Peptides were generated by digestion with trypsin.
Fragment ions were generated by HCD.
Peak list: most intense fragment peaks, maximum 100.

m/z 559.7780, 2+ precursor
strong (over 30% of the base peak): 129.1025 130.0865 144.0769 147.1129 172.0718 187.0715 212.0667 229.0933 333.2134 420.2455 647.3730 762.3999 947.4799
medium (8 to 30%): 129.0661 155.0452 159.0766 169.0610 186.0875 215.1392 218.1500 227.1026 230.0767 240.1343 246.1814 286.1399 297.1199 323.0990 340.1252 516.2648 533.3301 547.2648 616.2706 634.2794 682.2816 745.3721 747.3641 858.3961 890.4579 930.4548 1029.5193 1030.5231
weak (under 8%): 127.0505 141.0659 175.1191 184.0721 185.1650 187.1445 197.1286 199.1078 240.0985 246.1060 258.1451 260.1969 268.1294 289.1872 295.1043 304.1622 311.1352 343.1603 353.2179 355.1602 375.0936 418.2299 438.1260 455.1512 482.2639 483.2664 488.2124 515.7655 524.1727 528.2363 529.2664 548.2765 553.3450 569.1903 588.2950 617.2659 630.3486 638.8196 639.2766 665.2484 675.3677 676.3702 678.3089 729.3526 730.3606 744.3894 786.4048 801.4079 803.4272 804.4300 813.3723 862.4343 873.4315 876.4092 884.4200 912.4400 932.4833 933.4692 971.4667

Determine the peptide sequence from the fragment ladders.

The precursor has m/z 559.7780 and charge 2+, which gives a neutral mass of 1117.541 Da.

y series from the C-terminal end, starting value H2O + H+ (19.018):
y1 147.1129: +128.0951 = K
y2 246.1814: +99.0685 = V
y3 333.2134: +87.0320 = S
y4 420.2455: +87.0321 = S
y5 533.3301: +113.0846 = L/I
y6 647.3730: +114.0429 = N
y7 762.3999: +115.0269 = D
y8 890.4579: +128.0580 = Q
y9 947.4799: +57.0220 = G
Going from the last y ion to the whole peptide (MH+): 171.07 = a gap that may be G + N (this step gives no order)

b ladder from the N-terminus, baseline proton = 1.007:
b? 172.0718: +171.0645 = a gap that may be G + N (this step gives no order)
b? 229.0933: +57.0215 = G

What the steps support is <171.0645>GQDNLSSVK; they leave the rest open. Any L could be I.

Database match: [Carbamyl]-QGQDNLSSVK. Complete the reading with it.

[Carbamyl]-Q accounts for the 171.0645 gap (calc. 171.064).
Its calculated mass is 1117.536 Da, and the precursor gives 1117.541.

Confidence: 0.99
Labelled peaks: {"129.10": "y1-H2O", "130.09": "y1-NH3", "144.08": "a1", "147.11": "y1", "172.07": "b1", "186.09": "internal-GQ", "212.07": "b2-NH3", "229.09": "b2", "230.08": "internal-DN", "246.18": "y2", "333.21": "y3", "340.13": "b3-NH3", "343.16": "internal-DNL", "420.25": "y4", "455.15": "b4-NH3", "533.33": "y5", "569.19": "b5-NH3", "630.35": "y6-NH3", "647.37": "y6", "682.28": "b6-NH3", "744.39": "y7-H2O", "745.37": "y7-NH3", "762.40": "y7", "873.43": "y8-NH3", "890.46": "y8", "930.45": "y9-NH3", "947.48": "y9"}